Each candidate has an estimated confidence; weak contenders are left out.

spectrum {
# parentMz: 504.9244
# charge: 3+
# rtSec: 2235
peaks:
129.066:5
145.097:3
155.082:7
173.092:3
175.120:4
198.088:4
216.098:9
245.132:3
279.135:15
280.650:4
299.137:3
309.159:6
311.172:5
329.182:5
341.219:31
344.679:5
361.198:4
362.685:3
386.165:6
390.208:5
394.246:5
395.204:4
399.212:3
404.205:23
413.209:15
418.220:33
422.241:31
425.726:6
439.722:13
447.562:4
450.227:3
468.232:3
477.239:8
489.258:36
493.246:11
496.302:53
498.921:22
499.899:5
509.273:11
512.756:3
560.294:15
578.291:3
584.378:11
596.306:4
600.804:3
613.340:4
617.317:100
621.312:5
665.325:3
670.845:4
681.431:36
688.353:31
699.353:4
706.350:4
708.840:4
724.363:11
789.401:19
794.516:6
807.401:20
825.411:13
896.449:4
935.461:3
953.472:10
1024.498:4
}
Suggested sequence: PGPGLSSQTAGAAGWR (near certain)
Calculated monoisotopic mass: 1511.7481 Da
Error: +2.2 ppm
Share of listed intensity explained: 60%
Cleavages seen: 13 of 15
Taxon: Homo sapiens
Observed mass: 1511.751 Da
Ion assignments: 175.120 -> y1, 361.198 -> y2, 418.220 -> y3, 489.258 -> y4, 245.132 -> y4^2+, 560.294 -> y5, 280.650 -> y5^2+, 617.317 -> y6, 688.353 -> y7, 344.679 -> y7^2+, 789.401 -> y8, 395.204 -> y8^2+, 155.082 -> b2, 309.159 -> b4, 422.241 -> b5, 509.273 -> b6, 596.306 -> b7, 724.363 -> b8, 825.411 -> b9, 896.449 -> b10, 953.472 -> b11, 450.227 -> y9-H2O^2+, 670.845 -> y14-H2O^2+, 699.353 -> y15-H2O^2+, 578.291 -> b7-H2O, 706.350 -> b8-H2O, 807.401 -> b9-H2O, 935.461 -> b11-H2O, 394.246 -> a5, 498.921 -> precursor-H2O^3+, 129.066 -> AG internal, 145.097 -> TA-CO internal, 173.092 -> TA internal, 198.088 -> SQ-H2O internal, 216.098 -> SQ internal

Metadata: Origin (species): Homo sapiens. The digestion used trypsin. These are HCD spectra.